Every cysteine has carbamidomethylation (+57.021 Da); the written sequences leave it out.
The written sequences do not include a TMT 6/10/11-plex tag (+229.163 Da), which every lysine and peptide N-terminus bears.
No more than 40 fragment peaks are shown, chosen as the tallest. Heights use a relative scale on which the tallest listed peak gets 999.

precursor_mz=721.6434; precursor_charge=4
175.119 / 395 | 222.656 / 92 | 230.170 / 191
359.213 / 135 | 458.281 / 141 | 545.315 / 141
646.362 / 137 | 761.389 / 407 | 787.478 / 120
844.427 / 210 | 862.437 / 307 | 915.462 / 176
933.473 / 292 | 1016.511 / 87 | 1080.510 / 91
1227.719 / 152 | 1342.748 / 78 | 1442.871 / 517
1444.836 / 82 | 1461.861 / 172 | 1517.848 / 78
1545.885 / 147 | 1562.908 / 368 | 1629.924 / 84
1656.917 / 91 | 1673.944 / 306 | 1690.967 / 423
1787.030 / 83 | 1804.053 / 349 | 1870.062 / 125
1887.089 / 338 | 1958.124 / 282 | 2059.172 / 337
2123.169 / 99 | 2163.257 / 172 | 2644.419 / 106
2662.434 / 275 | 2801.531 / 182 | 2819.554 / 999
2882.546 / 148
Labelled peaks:
* 175.119 = y1
* 222.656 = y3 2+
* 230.170 = tag ion
* 359.213 = b1
* 458.281 = b2
* 545.315 = b3
* 646.362 = b4
* 761.389 = b5
* 787.478 = y6
* 844.427 = b6-H2O
* 862.437 = b6
* 915.462 = b7-H2O
* 933.473 = b7
* 1016.511 = b8-CH4SO
* 1080.510 = b8
* 1444.836 = y10-NH3
* 1461.861 = y10
* 1545.885 = y11-NH3
* 1562.908 = y11
* 1673.944 = y12-NH3
* 1690.967 = y12
* 1787.030 = y13-NH3
* 1804.053 = y13
* 1887.089 = y14-CH4SO
* 1958.124 = y15-CH4SO
* 2059.172 = y16-CH4SO
* 2123.169 = y16
Candidates, best first:
1) EVSTN[Deamidated]TAM[Oxidation]IQTSKTEITELRR | 0.99
PTMs: deamidation on N5 and oxidation on M8
Formula: C115[13C]8H213N31[15N]2O43S
Share of listed intensity explained: 66%
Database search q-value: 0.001
Protein: Keratin, type I cytoskeletal 13 (KRT13, P13646)
Residues: 306-326
Observed mass: 2882.544 Da
Residues whose order the peaks leave open: S12-E15, I16-E18, L19-R20

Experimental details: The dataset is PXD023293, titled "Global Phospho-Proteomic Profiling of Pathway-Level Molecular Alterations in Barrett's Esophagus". The sample derives from Homo sapiens. Digestion was done with trypsin. For these measurements the instrument was Q Exactive HF-X. Multiply charged fragments may be listed at their singly charged m/z, since the data were charge-deconvoluted.